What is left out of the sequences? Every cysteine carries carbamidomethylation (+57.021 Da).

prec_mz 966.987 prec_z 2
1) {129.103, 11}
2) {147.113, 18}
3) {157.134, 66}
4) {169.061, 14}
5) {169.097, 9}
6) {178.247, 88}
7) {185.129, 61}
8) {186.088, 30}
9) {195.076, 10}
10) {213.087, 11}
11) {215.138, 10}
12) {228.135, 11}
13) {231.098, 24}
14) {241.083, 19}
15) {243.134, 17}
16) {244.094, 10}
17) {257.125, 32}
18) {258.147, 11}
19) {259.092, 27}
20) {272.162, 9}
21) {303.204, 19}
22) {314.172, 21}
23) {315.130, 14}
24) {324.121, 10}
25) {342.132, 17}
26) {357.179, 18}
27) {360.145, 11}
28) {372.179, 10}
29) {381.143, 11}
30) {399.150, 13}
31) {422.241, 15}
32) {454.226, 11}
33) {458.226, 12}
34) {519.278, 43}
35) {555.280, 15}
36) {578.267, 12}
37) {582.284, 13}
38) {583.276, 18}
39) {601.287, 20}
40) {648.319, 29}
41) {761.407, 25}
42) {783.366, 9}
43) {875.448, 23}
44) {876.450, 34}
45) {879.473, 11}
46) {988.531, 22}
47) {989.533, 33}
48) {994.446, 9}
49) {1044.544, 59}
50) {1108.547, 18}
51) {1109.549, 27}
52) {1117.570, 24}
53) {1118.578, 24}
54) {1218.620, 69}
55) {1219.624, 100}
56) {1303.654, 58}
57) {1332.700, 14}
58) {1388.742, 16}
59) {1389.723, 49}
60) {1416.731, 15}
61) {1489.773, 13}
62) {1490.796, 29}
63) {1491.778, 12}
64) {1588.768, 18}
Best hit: ALEETGITELN[Deamidated]LESEGVK
Certainty: low
Competing matches: ALEETGITELNLESEGVK selected as M+1 (very low)
Observed mass: 1931.959 Da
Interpreted peaks under the best match:
1) {129.103, 11} "y1-H2O"
2) {147.113, 18} "y1"
3) {157.134, 66} "a2"
4) {169.061, 14} "unknown"
5) {169.097, 9} "unknown"
6) {178.247, 88} "unknown"
7) {185.129, 61} "b2"
8) {186.088, 30} "unknown"
9) {195.076, 10} "unknown"
10) {213.087, 11} "unknown"
11) {215.138, 10} "unknown"
12) {228.135, 11} "unknown"
13) {231.098, 24} "unknown"
14) {241.083, 19} "unknown"
15) {243.134, 17} "unknown"
16) {244.094, 10} "unknown"
17) {257.125, 32} "unknown"
18) {258.147, 11} "unknown"
19) {259.092, 27} "unknown"
20) {272.162, 9} "TGI internal"
21) {303.204, 19} "y3"
22) {314.172, 21} "b3"
23) {315.130, 14} "unknown"
24) {324.121, 10} "unknown"
25) {342.132, 17} "unknown"
26) {357.179, 18} "unknown"
27) {360.145, 11} "unknown"
28) {372.179, 10} "LEE internal"
29) {381.143, 11} "unknown"
30) {399.150, 13} "unknown"
31) {422.241, 15} "unknown"
32) {454.226, 11} "unknown"
33) {458.226, 12} "unknown"
34) {519.278, 43} "y5"
35) {555.280, 15} "unknown"
36) {578.267, 12} "unknown"
37) {582.284, 13} "unknown"
38) {583.276, 18} "b6-H2O"
39) {601.287, 20} "b6"
40) {648.319, 29} "y6"
41) {761.407, 25} "y7"
42) {783.366, 9} "unknown"
43) {875.448, 23} "unknown"
44) {876.450, 34} "unknown"
45) {879.473, 11} "unknown"
46) {988.531, 22} "unknown"
47) {989.533, 33} "y9"
48) {994.446, 9} "unknown"
49) {1044.544, 59} "unknown"
50) {1108.547, 18} "unknown"
51) {1109.549, 27} "unknown"
52) {1117.570, 24} "unknown"
53) {1118.578, 24} "y10"
54) {1218.620, 69} "unknown"
55) {1219.624, 100} "y11"
56) {1303.654, 58} "unknown"
57) {1332.700, 14} "y12"
58) {1388.742, 16} "unknown"
59) {1389.723, 49} "y13"
60) {1416.731, 15} "unknown"
61) {1489.773, 13} "unknown"
62) {1490.796, 29} "unknown"
63) {1491.778, 12} "unknown"
64) {1588.768, 18} "unknown"

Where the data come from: Species sampled: Moorella thermoacetica ATCC 39073. Sample conditions: strain: ATCC 39073. The digestion used trypsin. Tandem mass spectra were obtained on Orbitrap Fusion Lumos by means of HCD fragmentation.